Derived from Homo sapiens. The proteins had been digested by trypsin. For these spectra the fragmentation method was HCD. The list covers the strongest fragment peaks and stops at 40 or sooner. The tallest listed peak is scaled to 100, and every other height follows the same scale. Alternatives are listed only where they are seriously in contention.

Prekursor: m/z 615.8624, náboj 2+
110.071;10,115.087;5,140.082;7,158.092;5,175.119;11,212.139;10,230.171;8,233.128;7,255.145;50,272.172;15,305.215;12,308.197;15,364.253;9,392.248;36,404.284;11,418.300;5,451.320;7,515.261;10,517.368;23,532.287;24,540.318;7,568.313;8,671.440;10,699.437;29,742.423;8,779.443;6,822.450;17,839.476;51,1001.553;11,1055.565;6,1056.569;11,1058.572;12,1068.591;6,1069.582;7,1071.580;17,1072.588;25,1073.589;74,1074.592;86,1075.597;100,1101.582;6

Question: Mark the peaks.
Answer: y1-NH3+ = 158.092 | y1+ = 175.119 | y2-NH3+ = 255.145 | y2+ = 272.172 | intact tag = 305.215 | int. PPI = 308.197 | a1+ = 364.253 | b1+ = 392.248 | y4-NH3+ = 515.261 | y4+ = 532.287 | int. PPIPY = 568.313 | a4+ = 671.440 | b4+ = 699.437 | y6+ = 742.423 | y7-NH3+ = 822.450 | y7+ = 839.476

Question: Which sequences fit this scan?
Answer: [TMTpro]-SPPIPYPR
Confidence: confident, 98%

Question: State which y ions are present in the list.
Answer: y1, y2, y4, y6 and y7.

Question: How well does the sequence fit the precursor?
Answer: The calculated value is m/z 615.8619, and the resulting error is +0.8 ppm.

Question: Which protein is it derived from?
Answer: BCL-6 corepressor (BCOR, Q6W2J9), residues 648 to 655.